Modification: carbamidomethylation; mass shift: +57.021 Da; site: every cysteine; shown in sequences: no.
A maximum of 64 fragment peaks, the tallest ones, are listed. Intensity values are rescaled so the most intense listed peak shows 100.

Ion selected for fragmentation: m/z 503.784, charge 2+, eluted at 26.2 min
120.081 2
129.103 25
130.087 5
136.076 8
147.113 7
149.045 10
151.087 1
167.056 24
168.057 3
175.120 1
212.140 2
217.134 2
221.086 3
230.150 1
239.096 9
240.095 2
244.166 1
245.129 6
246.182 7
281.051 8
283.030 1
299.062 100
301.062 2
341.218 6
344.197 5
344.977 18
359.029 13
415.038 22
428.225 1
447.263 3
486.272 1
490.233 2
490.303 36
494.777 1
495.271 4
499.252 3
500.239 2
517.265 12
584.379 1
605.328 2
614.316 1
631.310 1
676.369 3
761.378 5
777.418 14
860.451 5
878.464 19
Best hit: KTTADPFVK (99%)
Mods: none
Formula: C46H75N11O14
Theoretical neutral mass: 1005.5495 Da
Matched intensity: 40%
Source protein: Synaptotagmin-12 (SYT12, Q8IV01)
Species: Homo sapiens
Stretches of unproven order: none
Marked peaks: 147.113 -> y1 | 246.182 -> y2 | 490.303 -> y4 | 605.328 -> y5 | 676.369 -> y6 | 777.418 -> y7 | 878.464 -> y8 | 230.150 -> b2 | 517.265 -> b5 | 614.316 -> b6 | 761.378 -> b7 | 860.451 -> b8 | 129.103 -> y1-H2O | 130.087 -> y1-NH3 | 212.140 -> b2-H2O | 499.252 -> b5-H2O | 500.239 -> b5-NH3 | 494.777 -> parent-H2O^2 | 495.271 -> parent-NH3^2 | 344.197 -> int. PFV | 120.081 -> imm F

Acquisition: The sample comes from Homo sapiens. The peptide ions were fragmented by HCD.